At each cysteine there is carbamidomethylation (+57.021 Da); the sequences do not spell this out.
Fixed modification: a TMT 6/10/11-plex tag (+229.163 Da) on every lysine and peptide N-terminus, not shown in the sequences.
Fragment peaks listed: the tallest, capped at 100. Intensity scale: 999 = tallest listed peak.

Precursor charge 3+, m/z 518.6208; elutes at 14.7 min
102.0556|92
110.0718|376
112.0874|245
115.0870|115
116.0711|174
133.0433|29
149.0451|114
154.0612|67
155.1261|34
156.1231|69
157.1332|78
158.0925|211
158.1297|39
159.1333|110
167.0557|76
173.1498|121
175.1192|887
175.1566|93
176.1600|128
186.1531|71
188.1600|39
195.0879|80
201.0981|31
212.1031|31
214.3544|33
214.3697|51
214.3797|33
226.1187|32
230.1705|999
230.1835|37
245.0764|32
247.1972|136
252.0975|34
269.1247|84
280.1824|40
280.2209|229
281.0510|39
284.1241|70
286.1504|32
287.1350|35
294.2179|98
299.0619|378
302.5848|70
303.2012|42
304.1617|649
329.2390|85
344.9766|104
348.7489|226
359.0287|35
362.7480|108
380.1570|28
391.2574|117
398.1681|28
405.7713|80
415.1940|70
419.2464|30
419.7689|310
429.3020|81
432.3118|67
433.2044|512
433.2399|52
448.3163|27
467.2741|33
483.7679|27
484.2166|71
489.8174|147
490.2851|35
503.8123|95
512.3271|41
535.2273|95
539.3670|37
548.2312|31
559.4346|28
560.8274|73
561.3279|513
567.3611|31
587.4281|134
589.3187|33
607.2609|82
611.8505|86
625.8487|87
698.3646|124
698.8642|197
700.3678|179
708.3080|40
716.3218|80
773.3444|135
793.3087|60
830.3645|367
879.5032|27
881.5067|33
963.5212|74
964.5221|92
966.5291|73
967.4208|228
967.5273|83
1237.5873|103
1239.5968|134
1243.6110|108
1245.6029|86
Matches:
1) KHGGPADEER (very high)
PTMs: only the fixed ones; Chemical formula: C60[13C]8H110N18[15N]2O21; Protein: Superoxide dismutase [Cu-Zn] (Sod1, P08228); Stretches of unproven order: P5-A6
Labelled peaks:
- Imm-E, 102.06
- Imm-H, 110.07
- Imm-R-NH3, 112.09
- y1-NH3, 158.09
- y1, 175.12
- HG internal, 195.09
- GGP internal, 212.10
- GPA internal, 226.12
- whole tag, 230.17
- DE internal, 245.08
- PAD internal, 284.12
- y2-H2O, 286.15
- y2-NH3, 287.14
- b1²⁺, 294.22
- y2, 304.16
- b2²⁺, 362.75
- b3²⁺, 391.26
- y3-H2O, 415.19
- b4²⁺, 419.77
- y3, 433.20
- y9²⁺, 484.22
- b6²⁺, 503.81
- y4, 548.23
- a1, 559.43
- b7²⁺, 561.33
- b1, 587.43
- b8²⁺, 625.85
- y6, 716.32
- y7, 773.34
- y8, 830.36
- y9, 967.42

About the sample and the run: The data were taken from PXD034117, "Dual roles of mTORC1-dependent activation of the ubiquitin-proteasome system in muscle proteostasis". organism=Mus musculus. Sample details: material: skeletal muscle. For digestion, trypsin was used. MS instrument: Q Exactive HF.